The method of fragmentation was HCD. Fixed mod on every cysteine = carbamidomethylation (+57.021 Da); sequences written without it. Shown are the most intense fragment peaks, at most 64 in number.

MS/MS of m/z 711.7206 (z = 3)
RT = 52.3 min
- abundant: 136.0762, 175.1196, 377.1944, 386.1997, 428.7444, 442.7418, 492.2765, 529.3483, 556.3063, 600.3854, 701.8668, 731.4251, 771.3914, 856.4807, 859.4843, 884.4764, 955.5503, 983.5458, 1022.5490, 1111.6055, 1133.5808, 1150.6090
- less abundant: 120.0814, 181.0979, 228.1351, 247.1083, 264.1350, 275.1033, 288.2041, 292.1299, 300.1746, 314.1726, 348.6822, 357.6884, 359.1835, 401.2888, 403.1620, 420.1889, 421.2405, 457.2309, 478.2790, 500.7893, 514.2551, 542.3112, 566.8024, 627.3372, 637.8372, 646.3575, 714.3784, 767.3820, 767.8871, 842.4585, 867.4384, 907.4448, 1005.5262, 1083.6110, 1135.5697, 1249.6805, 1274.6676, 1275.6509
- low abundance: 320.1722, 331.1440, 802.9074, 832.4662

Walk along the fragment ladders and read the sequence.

Converting the precursor at m/z 711.7206 (3+) to neutral mass gives 2132.140 Da.

Beginning at water plus a proton (19.018), read the y ions from the C-terminus:
y1 175.1196: +156.1018 = R
y2 288.2041: +113.0845 = L/I
y3 401.2888: +113.0847 = L/I
y4 529.3483: +128.0595 = Q
y5 600.3854: +71.0371 = A
y6 731.4251: +131.0397 = M
y7 859.4843: +128.0592 = Q
y8 1022.5490: +163.0647 = Y
y9 1150.6090: +128.0600 = Q
y10 1249.6805: +99.0715 = V
Last y ion to whole peptide (MH+): 883.47 = a stretch that the mass alone does not identify

Take a proton (1.007) as the start and read the b series from the N-terminus:
b2 320.1722: +319.1649 = a gap that may be R + Y (this step gives no order)
b3 457.2309: +137.0587 = H
b4 514.2551: +57.0242 = G
b5 627.3372: +113.0821 = L/I
b7 771.3914: +144.0542 = a gap that may be G + S (this step gives no order)
b8 884.4764: +113.0850 = L/I
b9 983.5458: +99.0694 = V
b10 1111.6055: +128.0597 = Q
b11 1274.6676: +163.0621 = Y

Combined: <319.1649>HGL<144.0542>LVQYQMAQLLR. These steps give only the mass of each gap. Read L as L or I.

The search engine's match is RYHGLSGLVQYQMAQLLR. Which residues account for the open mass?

- RY: calculated 319.164, observed 319.1649
- SG: calculated 144.053, observed 144.0542
Peptide mass: 2132.131 Da (calculated).

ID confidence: 99%
Fragment ions:
175.1196	y1
288.2041	y2
401.2888	y3
529.3483	y4
600.3854	y5
731.4251	y6
859.4843	y7
1022.5490	y8
1150.6090	y9
1249.6805	y10
320.1722	b2
457.2309	b3
514.2551	b4
627.3372	b5
314.1726	b5(2+)
357.6884	b6(2+)
771.3914	b7
386.1997	b7(2+)
884.4764	b8
442.7418	b8(2+)
983.5458	b9
492.2765	b9(2+)
1111.6055	b10
556.3063	b10(2+)
1274.6676	b11
637.8372	b11(2+)
701.8668	b12(2+)
767.3820	b13(2+)
802.9074	b14(2+)
842.4585	y7-NH3
1005.5262	y8-NH3
1133.5808	y9-NH3
348.6822	b6-H2O(2+)
377.1944	b7-H2O(2+)
856.4807	a8
955.5503	a9
1083.6110	a10
228.1351	int(VQ)
264.1350	int(QY-CO)
292.1299	int(QY)
331.1440	int(QMA)
420.1889	int(QYQ)
136.0762	imm. Y
767.8871	b13(2+)+i